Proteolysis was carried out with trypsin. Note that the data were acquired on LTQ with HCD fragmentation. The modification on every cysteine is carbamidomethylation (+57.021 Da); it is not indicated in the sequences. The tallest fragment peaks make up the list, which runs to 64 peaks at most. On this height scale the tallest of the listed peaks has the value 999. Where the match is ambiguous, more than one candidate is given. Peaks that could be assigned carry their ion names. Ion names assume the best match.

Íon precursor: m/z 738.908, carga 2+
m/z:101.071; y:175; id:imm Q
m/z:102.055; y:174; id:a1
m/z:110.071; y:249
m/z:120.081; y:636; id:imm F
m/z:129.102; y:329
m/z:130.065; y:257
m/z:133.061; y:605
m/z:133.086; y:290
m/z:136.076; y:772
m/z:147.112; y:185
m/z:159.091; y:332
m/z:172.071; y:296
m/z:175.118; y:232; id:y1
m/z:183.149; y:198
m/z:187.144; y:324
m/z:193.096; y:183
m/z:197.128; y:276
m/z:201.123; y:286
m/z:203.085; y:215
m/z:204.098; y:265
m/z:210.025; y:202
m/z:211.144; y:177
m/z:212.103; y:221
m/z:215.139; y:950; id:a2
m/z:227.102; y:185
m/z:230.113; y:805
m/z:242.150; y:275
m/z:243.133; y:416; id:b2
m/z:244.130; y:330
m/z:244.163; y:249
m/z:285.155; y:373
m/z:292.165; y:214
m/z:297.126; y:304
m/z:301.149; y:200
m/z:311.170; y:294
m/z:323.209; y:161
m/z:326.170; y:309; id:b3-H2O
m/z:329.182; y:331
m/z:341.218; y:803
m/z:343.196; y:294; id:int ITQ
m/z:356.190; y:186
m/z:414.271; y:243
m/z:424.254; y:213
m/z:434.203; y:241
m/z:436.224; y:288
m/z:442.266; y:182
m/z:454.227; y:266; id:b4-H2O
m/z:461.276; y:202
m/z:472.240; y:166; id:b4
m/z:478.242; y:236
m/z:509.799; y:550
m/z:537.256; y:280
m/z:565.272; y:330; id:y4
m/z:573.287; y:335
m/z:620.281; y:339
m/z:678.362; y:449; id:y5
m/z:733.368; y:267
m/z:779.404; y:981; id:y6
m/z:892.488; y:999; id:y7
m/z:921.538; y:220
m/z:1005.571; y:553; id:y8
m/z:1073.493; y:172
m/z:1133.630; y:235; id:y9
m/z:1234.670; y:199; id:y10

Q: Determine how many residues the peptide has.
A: The peptide is 12 residues long.

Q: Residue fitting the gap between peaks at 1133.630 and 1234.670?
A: The match is threonine (T): gap 101.040, residue mass 101.048.

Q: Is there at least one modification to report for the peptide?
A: The answer is no.

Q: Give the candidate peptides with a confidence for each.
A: EITQLLTLENFR (0.99)
Another precursor seems to contribute: NGIAVEKPIYNHVTGLLDPPELIQPPK [z=4] - 147.112 is y1 | 172.071 is b2 | 285.155 is b3 | 341.218 is y3 | 356.190 is b4 | 921.538 is y8